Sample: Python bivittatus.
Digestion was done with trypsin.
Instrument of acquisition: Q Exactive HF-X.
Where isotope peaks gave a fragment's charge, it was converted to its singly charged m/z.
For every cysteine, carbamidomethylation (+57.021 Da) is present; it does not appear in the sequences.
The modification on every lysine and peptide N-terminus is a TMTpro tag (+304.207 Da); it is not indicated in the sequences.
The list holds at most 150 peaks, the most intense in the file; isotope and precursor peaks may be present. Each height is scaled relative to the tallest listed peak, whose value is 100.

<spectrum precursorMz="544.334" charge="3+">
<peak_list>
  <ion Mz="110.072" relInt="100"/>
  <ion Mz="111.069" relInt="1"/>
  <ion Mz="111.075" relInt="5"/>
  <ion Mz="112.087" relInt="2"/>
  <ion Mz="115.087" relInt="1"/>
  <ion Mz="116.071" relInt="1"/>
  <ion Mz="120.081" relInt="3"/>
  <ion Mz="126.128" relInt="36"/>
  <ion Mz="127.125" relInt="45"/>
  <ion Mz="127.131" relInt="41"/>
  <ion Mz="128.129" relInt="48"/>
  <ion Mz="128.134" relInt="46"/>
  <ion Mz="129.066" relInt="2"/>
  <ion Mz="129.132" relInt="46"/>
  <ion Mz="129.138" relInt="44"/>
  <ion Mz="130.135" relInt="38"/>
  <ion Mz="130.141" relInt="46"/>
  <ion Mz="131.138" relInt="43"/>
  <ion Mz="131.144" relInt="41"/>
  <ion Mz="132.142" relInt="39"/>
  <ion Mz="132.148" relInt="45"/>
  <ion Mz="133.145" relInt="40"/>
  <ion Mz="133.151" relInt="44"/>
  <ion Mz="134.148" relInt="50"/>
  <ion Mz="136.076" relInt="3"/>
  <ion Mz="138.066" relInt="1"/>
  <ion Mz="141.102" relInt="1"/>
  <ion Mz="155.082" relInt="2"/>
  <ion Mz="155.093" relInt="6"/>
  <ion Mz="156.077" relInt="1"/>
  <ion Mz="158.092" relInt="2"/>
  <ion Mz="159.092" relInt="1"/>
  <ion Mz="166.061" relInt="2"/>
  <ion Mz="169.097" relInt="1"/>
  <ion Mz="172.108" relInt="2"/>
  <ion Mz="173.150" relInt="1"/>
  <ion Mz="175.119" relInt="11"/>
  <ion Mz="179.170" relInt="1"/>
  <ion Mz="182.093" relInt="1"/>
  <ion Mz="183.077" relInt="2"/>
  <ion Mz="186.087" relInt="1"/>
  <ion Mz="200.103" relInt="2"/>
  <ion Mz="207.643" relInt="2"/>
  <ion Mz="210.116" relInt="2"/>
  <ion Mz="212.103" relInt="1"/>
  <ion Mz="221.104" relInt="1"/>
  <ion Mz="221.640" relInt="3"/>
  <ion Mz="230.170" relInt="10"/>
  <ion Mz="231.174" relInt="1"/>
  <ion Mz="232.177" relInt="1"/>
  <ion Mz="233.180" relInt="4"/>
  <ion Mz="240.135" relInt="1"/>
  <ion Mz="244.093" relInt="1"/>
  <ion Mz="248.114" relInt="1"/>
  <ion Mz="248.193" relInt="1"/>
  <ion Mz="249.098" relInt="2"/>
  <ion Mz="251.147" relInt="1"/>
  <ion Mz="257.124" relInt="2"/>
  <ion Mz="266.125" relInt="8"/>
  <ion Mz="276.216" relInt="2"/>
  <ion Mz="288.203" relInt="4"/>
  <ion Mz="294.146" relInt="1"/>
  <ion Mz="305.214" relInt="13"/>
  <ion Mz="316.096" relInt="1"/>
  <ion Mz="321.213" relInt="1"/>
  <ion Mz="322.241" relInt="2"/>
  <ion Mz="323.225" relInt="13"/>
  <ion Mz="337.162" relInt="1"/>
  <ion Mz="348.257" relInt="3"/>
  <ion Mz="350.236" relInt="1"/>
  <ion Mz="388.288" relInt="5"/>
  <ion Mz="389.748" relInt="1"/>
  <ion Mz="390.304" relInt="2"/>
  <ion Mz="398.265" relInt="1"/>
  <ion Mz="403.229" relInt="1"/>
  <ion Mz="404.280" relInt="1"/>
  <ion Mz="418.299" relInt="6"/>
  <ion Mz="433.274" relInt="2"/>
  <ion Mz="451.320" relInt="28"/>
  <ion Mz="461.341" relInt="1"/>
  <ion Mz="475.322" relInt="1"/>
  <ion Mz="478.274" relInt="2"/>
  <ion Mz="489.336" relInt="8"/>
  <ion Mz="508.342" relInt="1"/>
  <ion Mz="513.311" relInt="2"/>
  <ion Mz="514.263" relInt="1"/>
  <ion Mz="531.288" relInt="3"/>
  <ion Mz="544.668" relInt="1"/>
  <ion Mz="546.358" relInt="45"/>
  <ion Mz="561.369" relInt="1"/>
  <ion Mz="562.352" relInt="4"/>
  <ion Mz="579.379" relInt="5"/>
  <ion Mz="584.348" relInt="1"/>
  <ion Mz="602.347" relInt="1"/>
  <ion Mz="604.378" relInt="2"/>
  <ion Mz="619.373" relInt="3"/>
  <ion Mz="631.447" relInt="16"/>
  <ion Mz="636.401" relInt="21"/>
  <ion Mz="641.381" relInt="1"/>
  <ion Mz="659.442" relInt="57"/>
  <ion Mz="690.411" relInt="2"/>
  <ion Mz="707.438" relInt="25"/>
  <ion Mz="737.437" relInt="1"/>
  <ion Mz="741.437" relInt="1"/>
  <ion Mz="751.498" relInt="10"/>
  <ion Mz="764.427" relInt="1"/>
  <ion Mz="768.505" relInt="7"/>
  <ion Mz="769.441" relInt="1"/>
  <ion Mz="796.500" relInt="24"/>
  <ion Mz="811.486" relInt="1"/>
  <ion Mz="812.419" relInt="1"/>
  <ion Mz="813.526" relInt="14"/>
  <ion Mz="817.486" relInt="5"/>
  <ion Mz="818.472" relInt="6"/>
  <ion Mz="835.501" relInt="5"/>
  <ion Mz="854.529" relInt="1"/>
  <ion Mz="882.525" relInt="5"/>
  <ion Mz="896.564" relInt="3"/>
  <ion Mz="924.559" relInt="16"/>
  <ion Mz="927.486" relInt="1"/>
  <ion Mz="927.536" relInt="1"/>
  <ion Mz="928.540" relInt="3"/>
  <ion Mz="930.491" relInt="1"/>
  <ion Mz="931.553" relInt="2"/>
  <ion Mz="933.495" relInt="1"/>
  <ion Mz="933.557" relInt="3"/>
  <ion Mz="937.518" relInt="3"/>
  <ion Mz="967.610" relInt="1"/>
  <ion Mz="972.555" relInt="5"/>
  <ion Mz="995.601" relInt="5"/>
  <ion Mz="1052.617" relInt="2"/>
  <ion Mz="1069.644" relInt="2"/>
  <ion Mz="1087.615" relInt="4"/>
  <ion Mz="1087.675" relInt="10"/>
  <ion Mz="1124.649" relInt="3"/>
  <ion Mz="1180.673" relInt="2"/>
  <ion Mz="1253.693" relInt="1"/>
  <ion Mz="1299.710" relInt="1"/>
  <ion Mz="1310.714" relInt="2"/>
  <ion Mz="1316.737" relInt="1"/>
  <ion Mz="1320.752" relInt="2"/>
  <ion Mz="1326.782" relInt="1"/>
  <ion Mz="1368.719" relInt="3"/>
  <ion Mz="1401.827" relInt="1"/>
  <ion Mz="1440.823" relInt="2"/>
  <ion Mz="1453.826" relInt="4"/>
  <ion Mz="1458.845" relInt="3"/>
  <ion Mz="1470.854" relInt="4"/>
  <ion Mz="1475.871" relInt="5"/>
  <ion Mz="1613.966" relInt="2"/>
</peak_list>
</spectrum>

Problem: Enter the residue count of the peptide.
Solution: Residues: 10.

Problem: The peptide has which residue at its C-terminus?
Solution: It is lysine (K).

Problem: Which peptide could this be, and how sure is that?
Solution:
1. ALGIHQAGQK (98%)

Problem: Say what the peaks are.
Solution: 451.320 y1 +K | 579.379 y2 +Q | 636.401 y3 +G | 707.438 y4 +A | 835.501 y5 +Q | 972.555 y6 +H | 489.336 b2 +AL | 546.358 b3 +G | 659.442 b4 +I | 796.500 b5 +H | 924.559 b6 +Q | 995.601 b7 +A | 1052.617 b8 +G | 1180.673 b9 +Q | 561.369 y2-H2O | 562.352 y2-NH3 | 619.373 y3-NH3 | 690.411 y4-NH3 | 818.472 y5-NH3 | 389.748 b5-H2O(2+) | 348.257 a1 | 461.341 a2 | 631.447 a4 | 768.505 a5 | 896.564 a6 | 129.066 int AG | 158.092 int GQ-CO | 172.108 int QA-CO | 186.087 int GQ | 200.103 int QA | 257.124 int QAG | 266.125 int HQ | 337.162 int HQA | 110.072 imm. H | 305.214 tag ion | 126.128 reporter | 127.125 reporter | 127.131 reporter | 128.129 reporter | 128.134 reporter | 129.132 reporter | 129.138 reporter | 130.135 reporter | 130.141 reporter | 131.138 reporter | 131.144 reporter | 132.142 reporter | 132.148 reporter | 133.145 reporter | 133.151 reporter | 134.148 reporter | 111.075 imm. H M+1

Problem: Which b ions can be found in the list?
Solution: b2, b3, b4, b5, b6, b7, b8 and b9.

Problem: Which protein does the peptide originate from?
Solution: Glutamine-rich protein 1 (QRICH1, A0A9F2QZB3), residues 672 to 681.

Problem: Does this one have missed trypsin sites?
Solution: None present.

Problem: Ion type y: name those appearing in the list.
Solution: y1, y2, y3, y4, y5 and y6.